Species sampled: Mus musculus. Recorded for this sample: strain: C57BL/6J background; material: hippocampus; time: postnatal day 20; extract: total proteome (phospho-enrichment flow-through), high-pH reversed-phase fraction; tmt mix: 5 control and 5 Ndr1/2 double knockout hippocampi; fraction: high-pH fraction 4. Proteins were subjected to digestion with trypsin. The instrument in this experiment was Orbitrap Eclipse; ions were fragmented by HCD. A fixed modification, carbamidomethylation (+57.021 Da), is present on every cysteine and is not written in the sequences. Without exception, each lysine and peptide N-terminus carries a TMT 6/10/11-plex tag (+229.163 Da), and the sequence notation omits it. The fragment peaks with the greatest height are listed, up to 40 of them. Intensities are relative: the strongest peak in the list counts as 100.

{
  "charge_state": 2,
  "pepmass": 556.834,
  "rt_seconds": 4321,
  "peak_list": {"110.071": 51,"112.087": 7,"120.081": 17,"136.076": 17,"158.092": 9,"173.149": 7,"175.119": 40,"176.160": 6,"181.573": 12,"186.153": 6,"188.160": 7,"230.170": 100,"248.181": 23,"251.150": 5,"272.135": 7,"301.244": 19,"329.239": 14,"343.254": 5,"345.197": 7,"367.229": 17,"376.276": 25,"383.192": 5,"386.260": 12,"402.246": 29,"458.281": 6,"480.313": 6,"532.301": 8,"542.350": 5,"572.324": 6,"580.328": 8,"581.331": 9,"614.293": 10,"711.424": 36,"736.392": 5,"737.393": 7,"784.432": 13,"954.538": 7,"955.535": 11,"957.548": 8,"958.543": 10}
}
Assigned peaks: 175.119 -> y1; 402.246 -> y3; 784.432 -> y7; 329.239 -> b1; 386.260 -> b2; 711.424 -> b5; 158.092 -> y1-NH3; 272.135 -> y2-NH3; 301.244 -> a1; 383.192 -> internal GPLD; 112.087 -> imm(R-NH3); 230.170 -> cleaved tag
First choice: VGPLDLNR - confident, 99%
Molecular formula: C46[13C]4H86N13[15N]O14; Theoretical neutral mass: 1111.6552 Da; Share of listed intensity explained: 48%; Cleavages seen: 4 of 7; Taxon: Mus musculus